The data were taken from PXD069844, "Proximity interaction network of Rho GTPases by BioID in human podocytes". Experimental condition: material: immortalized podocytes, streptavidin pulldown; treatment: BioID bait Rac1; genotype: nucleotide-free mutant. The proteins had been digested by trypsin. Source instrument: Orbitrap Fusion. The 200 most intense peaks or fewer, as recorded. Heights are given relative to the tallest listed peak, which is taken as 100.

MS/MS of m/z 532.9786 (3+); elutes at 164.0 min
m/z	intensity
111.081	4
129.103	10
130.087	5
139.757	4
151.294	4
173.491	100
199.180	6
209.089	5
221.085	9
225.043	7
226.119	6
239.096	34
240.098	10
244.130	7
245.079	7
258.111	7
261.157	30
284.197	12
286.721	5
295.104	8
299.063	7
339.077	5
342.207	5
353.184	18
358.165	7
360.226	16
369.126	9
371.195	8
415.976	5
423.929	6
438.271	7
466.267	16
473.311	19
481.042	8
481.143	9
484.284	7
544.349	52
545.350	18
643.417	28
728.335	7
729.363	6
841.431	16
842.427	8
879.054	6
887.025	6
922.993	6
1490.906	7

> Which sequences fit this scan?
EQLLLDELVALVNK
Est. probability: 99%

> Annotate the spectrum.
mz,ion
129.103,y1-H2O
130.087,y1-NH3
244.130,y2-NH3
245.079,internal DE
258.111,b2
261.157,y2
284.197,internal LVA
342.207,internal LLD
353.184,b3-H2O
358.165,internal LDE
360.226,y3
371.195,b3
466.267,b4-H2O
473.311,y4
484.284,b4
544.349,y5
545.350,y5 13C
643.417,y6
841.431,b7
842.427,b7 13C

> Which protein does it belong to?
EH domain-binding protein 1 (EHBP1, Q8NDI1), residues 1175 to 1188.

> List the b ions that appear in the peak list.
b2, b3, b4 and b7.